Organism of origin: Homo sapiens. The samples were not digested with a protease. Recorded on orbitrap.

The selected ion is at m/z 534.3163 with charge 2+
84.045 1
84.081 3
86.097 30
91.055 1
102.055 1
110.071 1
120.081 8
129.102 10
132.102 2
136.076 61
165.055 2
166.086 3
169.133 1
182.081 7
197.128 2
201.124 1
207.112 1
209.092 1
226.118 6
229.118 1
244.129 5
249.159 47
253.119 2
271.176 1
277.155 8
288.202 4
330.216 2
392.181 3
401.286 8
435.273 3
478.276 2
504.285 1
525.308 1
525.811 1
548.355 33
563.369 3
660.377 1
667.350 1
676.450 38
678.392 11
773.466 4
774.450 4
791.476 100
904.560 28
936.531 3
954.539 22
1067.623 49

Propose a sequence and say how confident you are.
YLDKFIRL, probability 99%

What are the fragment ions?
791.476  y6
136.076  immonium Y
1067.623  precursor
249.159  a2
676.450  y5
548.355  y4
86.097  immonium L/I
904.560  y7
120.081  immonium F
401.286  y3
277.155  b2
244.129  int. DK
774.450  y6-NH3
773.466  y6-H2O
288.202  y2
392.181  b3
936.531  b7
84.081  immonium K-NH3
132.102  y1
330.216  y5-NH3^2
667.350  b5
504.285  int. LDKF
271.176  y2-NH3
201.124  int. LD-CO
229.118  int. LD
525.308  precursor-H2O^2

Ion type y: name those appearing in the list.
y1, y2, y3, y4, y5, y6 and y7.

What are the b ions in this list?
b2, b3, b5 and b7.